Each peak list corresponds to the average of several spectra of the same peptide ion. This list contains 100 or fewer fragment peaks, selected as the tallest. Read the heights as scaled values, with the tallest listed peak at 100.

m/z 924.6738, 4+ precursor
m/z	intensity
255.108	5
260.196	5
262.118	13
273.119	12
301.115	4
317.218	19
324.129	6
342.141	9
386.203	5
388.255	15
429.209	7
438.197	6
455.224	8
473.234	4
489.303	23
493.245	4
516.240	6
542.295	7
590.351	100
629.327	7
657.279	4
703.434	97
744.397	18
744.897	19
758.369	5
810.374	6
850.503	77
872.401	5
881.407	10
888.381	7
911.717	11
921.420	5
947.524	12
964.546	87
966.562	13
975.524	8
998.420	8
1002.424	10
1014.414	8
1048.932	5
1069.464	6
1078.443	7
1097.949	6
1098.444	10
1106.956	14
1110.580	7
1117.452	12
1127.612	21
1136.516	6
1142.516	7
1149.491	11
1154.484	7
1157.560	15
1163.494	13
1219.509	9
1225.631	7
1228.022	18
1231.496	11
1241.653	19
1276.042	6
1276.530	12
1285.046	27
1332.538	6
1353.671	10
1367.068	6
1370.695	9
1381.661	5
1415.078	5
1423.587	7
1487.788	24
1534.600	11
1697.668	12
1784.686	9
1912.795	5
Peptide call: GNTSLYDHNN(deam)NTSDYSKN(deam)GAGIENYNFITTAGLK
Match confidence: leaning
Alternative assignments: GNTSLYDHNNN(deam)TSDYSKN(deam)GAGIENYNFITTAGLK (doubtful); GNTSLYDHN(deam)NNTSDYSKN(deam)GAGIENYNFITTAGLK (doubtful)
Same sequence; the site is what is uncertain.
Protein: Protease 7 (ompT, P09169); Location: 281-314
Peaks accounted for, taking the likeliest candidate: y6 at 590.35 | y7 at 703.43 | y9 at 964.55 | y8 at 850.50 | b24 2+ at 1285.05 | y5 at 489.30 | y10 at 1127.61 | y3 at 317.22 | y11 at 1241.65 | b23 2+ at 1228.02 | y4 at 388.26 | b21 2+ at 1106.96 | b22 2+ at 1163.49 | internal NF at 262.12 | y9-NH3 at 947.52 | b24-NH3 2+ at 1276.53 | b15 at 1697.67 | b3 at 273.12 | b10 at 1117.45 | b14 at 1534.60 | b11 at 1231.50 | b9 at 1002.42 | y12-NH3 at 1353.67 | b21-NH3 2+ at 1098.44 | b23-NH3 2+ at 1219.51 | b4-H2O at 342.14 | y12 at 1370.70 | b16 at 1784.69 | b5-H2O at 455.22 | b27 3+ at 998.42 | b18 2+ at 1014.41 | b26 2+ at 1423.59 | b20 2+ at 1078.44 | b8 at 888.38 | b22-H2O 2+ at 1154.48 | y10-NH3 at 1110.58 | b24-H2O 2+ at 1276.04 | b21-H2O 2+ at 1097.95 | b12 at 1332.54 | b26-NH3 2+ at 1415.08 | b17 at 1912.80 | y2 at 260.20 | b3-H2O at 255.11 | b5 at 473.23 | internal N(deam)GAG at 301.12

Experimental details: Sample origin: Escherichia coli. Spectra were acquired by HCD fragmentation.